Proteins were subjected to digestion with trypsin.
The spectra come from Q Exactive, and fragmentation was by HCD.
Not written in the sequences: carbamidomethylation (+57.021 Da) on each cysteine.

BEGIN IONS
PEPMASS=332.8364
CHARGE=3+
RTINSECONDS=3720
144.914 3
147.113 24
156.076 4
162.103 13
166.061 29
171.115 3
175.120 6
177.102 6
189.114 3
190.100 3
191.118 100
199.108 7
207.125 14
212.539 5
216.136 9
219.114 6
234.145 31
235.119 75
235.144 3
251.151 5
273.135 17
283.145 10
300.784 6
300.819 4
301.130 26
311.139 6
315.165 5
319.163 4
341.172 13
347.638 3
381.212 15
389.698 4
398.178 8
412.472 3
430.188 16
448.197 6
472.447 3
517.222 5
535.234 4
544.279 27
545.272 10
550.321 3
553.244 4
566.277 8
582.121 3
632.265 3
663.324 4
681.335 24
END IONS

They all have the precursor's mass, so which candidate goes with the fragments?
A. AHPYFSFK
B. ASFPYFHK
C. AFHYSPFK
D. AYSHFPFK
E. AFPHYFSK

AFPHYFSK, choice E. b and y ions matched to peaks: 2 for A, 1 for B, 3 for C, 1 for D and 8 for E.

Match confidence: 0.99
Fragment annotation:
- 147.11: y1
- 234.15: y2
- 381.21: y3
- 544.28: y4
- 681.34: y5
- 341.17: y5++
- 389.70: y6++
- 219.11: b2
- 216.14: y2-H2O
- 663.32: y5-H2O
- 191.12: a2
- 207.13: internal PH-CO
- 235.12: internal PH
- 273.14: internal HY-CO
- 283.15: internal YF-CO
- 301.13: internal HY
- 311.14: internal YF
- 448.20: internal HYF
- 535.23: internal HYFS